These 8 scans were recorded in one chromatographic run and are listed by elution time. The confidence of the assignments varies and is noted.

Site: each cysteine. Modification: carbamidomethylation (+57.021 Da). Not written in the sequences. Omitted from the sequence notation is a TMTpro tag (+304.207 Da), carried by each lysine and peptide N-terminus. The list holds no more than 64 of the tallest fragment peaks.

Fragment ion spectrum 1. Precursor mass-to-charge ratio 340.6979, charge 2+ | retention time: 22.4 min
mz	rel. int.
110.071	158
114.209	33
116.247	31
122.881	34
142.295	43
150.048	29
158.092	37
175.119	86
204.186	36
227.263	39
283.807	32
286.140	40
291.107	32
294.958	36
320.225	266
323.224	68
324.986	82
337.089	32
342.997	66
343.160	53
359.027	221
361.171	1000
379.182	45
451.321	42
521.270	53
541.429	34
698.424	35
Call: not identified

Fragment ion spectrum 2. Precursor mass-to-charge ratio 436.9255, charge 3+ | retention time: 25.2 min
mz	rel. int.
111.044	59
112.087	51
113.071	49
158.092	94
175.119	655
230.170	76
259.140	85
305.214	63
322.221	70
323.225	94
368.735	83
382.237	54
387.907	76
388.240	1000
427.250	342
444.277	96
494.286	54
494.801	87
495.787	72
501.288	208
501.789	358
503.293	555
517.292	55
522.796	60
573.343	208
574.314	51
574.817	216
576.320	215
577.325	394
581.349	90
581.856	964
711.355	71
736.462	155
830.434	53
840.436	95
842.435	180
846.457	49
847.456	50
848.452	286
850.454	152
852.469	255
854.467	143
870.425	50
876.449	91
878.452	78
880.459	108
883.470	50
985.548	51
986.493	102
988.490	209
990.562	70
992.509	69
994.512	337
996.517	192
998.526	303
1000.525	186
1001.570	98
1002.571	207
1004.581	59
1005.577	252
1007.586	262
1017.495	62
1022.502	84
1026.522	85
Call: no reliable match

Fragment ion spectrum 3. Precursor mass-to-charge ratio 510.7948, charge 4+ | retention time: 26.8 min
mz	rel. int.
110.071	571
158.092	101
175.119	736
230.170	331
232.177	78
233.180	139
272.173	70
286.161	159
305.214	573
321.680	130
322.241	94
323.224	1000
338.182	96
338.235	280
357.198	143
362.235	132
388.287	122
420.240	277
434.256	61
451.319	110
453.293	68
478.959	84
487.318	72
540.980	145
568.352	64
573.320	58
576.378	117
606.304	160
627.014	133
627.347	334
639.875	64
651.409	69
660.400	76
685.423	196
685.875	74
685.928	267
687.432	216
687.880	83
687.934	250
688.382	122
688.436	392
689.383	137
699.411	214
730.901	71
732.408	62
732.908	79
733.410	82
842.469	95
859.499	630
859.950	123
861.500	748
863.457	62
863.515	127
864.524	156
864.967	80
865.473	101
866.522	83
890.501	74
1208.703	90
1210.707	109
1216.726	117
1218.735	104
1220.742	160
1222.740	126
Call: no confident match

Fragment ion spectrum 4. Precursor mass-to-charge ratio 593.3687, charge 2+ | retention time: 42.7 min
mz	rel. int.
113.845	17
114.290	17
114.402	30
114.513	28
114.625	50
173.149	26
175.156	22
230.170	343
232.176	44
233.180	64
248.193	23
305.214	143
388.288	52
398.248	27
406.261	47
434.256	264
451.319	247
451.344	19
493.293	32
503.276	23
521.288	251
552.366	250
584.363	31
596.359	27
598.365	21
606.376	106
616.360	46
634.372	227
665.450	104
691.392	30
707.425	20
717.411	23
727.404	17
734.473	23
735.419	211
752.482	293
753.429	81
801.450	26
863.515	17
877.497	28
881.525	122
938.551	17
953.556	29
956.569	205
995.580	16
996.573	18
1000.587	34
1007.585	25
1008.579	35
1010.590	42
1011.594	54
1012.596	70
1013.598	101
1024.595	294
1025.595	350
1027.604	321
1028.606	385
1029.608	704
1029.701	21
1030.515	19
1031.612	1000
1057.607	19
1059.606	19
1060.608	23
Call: no reliable match

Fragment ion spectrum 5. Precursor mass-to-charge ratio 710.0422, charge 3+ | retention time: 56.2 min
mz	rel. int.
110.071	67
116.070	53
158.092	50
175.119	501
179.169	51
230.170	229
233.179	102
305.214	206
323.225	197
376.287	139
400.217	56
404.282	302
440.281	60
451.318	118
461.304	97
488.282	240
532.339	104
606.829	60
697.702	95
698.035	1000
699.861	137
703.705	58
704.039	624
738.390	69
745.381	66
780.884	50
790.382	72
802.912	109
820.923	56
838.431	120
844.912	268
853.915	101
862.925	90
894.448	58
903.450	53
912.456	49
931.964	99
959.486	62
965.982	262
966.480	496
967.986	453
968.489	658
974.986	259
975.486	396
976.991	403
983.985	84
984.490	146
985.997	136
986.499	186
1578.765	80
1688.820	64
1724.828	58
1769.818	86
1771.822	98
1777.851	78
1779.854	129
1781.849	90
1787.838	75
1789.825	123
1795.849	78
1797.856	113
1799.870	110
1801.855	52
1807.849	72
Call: no peptide assigned

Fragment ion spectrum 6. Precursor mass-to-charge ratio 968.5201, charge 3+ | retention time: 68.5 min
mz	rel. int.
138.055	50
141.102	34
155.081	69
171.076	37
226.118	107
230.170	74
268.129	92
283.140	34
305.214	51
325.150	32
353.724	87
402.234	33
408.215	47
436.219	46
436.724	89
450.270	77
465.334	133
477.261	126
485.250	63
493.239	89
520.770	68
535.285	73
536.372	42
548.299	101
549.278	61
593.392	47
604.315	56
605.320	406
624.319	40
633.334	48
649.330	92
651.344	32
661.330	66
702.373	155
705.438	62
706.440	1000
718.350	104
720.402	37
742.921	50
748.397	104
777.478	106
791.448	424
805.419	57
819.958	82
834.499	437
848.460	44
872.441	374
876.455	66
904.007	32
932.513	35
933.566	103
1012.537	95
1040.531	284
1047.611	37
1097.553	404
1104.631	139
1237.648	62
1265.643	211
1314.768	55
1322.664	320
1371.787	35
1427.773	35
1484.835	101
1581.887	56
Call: unidentified

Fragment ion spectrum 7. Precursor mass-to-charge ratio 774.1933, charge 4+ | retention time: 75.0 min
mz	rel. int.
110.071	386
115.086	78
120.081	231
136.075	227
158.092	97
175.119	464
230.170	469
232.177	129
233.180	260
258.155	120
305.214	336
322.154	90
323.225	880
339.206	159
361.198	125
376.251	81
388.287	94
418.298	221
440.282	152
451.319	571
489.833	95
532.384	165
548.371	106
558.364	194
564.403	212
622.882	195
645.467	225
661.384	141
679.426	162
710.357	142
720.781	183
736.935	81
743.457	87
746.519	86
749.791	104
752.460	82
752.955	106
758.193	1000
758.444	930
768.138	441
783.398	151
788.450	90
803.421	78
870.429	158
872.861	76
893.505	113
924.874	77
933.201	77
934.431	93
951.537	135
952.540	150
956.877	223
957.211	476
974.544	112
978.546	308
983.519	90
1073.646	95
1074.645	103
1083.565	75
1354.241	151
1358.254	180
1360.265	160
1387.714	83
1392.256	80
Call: QKLHELQEKLSPLGEEM[Oxidation]R (fair, 80%)
Interpreted peaks: 110.071 = imm(H) | 158.092 = y1-NH3 | 175.119 = y1 | 258.155 = y2-CH4SO | 305.214 = whole tag | 322.154 = y2 | 489.833 = b3++ | 558.364 = b4++ | 622.882 = b5++ | 679.426 = b6++ | 720.781 = b10+++ | 743.457 = b7++ | 749.791 = b11+++ | 758.193 = p-CH4SO++++ | 758.444 = p-CH4SO++++ isotope | 783.398 = y7-CH4SO | 870.429 = y8-CH4SO | 924.874 = b16+++ | 934.431 = y8 | 983.519 = y9-CH4SO

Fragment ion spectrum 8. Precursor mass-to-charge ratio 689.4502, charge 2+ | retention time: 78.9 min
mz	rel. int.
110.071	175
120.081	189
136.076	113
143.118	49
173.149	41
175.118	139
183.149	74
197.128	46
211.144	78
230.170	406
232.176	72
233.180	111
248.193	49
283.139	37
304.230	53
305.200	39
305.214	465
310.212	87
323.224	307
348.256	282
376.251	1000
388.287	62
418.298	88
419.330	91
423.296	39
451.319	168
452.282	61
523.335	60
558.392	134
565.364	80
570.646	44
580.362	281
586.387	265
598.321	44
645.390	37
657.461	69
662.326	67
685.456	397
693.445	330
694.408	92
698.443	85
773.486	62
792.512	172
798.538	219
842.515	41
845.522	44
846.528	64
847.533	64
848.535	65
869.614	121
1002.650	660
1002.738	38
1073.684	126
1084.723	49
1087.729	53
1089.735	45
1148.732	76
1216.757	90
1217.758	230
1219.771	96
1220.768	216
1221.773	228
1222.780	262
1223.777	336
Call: APLVLEK (tentative, 60%)
Interpreted peaks: 183.149 = internal-PL-CO | 211.144 = internal-PL | 305.214 = whole tag | 310.212 = internal-PLV | 348.256 = a1 | 376.251 = b1 | 423.296 = internal-PLVL | 451.319 = y1 | 558.392 = a3 | 580.362 = y2 | 586.387 = b3 | 657.461 = a4 | 685.456 = b4 | 693.445 = y3 | 792.512 = y4 | 798.538 = b5 | 1002.650 = y6

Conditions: The specimen is from Homo sapiens. For digestion, trypsin was used. Measured on Orbitrap Exploris 480 (HCD).